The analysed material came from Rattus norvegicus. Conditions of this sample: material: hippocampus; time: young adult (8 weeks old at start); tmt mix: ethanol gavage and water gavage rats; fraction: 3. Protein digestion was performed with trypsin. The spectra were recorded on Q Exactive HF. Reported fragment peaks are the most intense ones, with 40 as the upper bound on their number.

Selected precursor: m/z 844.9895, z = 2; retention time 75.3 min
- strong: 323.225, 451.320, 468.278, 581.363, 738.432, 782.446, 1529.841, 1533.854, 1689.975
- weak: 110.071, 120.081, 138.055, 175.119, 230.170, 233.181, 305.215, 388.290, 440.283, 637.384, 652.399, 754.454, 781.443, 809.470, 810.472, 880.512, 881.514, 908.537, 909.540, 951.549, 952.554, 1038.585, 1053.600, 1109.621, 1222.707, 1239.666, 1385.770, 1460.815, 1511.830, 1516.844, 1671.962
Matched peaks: y1 = 451.32 | y3 = 637.38 | y4 = 738.43 | y5 = 809.47 | y6 = 908.54 | b1 = 468.28 | b2 = 581.36 | b3 = 652.40 | b4 = 781.44 | b5 = 880.51 | b6 = 951.55 | b8 = 1109.62 | a1 = 440.28 | tag ion = 305.22
Best hit: (+304.21)-YLAEVATGEK(+304.21) - confident
Share of listed intensity explained: 30% | Bonds covered: 9 of 9 | Protein match: 14-3-3 protein gamma (Ywhag, P61983) | Protein's organism: Rattus norvegicus | Order not fixed by the main ion series: none